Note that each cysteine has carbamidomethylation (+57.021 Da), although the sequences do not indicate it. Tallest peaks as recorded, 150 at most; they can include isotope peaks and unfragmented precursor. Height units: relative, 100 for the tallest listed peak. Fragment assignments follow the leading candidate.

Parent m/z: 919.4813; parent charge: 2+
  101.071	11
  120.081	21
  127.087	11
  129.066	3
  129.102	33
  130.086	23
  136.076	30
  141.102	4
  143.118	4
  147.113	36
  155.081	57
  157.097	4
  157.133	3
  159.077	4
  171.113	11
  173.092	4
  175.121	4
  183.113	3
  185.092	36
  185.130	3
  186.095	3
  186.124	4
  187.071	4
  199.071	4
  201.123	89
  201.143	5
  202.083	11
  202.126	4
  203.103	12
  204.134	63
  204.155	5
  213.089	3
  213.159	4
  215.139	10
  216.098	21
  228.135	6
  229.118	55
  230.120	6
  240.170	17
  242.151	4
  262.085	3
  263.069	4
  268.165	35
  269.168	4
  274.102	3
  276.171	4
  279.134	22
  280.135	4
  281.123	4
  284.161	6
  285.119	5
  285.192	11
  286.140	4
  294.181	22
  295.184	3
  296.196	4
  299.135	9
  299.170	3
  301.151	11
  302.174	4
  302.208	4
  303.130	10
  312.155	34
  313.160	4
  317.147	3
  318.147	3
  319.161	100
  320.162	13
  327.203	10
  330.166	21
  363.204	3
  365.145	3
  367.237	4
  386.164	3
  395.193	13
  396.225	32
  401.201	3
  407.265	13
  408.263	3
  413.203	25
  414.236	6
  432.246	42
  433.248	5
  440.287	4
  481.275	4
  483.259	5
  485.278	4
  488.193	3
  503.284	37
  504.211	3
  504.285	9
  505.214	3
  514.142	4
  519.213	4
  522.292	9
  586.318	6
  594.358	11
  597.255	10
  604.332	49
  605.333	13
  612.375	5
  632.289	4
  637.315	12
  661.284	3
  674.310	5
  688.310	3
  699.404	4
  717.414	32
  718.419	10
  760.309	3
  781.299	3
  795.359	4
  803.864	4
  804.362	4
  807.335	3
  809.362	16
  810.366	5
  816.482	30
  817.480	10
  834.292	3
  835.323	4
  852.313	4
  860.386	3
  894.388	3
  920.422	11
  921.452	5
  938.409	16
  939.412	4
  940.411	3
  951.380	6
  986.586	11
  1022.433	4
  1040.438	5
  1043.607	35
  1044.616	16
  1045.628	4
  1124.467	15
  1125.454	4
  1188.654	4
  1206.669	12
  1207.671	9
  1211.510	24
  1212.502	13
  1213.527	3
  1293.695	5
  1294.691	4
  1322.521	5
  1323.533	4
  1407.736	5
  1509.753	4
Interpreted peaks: 129.102 = y1-H2O, 130.086 = y1-NH3, 136.076 = immonium Y, 143.118 = internal GI-CO, 147.113 = y1, 155.081 = internal TA-H2O, 157.133 = internal AL-CO, 171.113 = internal GI, 173.092 = internal TA, 185.092 = internal TT-H2O, 185.130 = internal AL, 186.095 = internal TT-H2O isotope, 186.124 = y2-H2O, 201.123 = a2, 202.083 = internal NS, 202.126 = a2 isotope, 203.103 = internal TT, 204.134 = y2, 213.159 = internal IV, 215.139 = internal LT, 216.098 = internal TN, 228.135 = internal GGI, 229.118 = b2, 230.120 = b2 isotope, 285.119 = internal TNS-H2O, 286.140 = internal LN(deam)G, 299.135 = internal TTN-H2O, 301.151 = y3-H2O, 302.174 = a3, 303.130 = internal TNS, 312.155 = b3-H2O, 313.160 = b3-H2O isotope, 317.147 = internal TTN, 319.161 = y3, 320.162 = y3 isotope, 327.203 = internal GGIV, 330.166 = b3, 365.145 = internal NSY, 401.201 = internal TALN(deam), 413.203 = b4-H2O, 414.236 = y4-H2O, 432.246 = y4, 433.248 = y4 isotope, 503.284 = y5, 504.285 = y5 isotope, 586.318 = y6-H2O, 604.332 = y6, 605.333 = y6 isotope, 632.289 = b6, 699.404 = y7-H2O, 717.414 = y7, 718.419 = y7 isotope, 795.359 = b7, 816.482 = y8, 817.480 = y8 isotope, 986.586 = y10, 1043.607 = y11, 1044.616 = y11 isotope, 1045.628 = y11 2nd isotope, 1188.654 = y12-H2O, 1206.669 = y12, 1207.671 = y12 isotope, 1293.695 = y13, 1294.691 = y13 isotope, 1407.736 = y14
Proposed peptides:
1. DLTTNSYGGIVLTALN(deam)GK, 0.99
Modified residues: deamidation on N16
Precursor error: +0.6 ppm
Intensity explained: 66%
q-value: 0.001
Source protein: Uncharacterized protein (PTTT1_LOCUS41998, A0A8J9SC95)
Residues: 146-163

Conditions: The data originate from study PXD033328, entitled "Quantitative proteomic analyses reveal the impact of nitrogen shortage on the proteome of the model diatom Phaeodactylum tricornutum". Source species: Phaeodactylum tricornutum. Experimental condition: strain: Pt1 CCMP2561; material: cells; time: 7 days. The digest was prepared with trypsin. Setup: Q Exactive HF, HCD.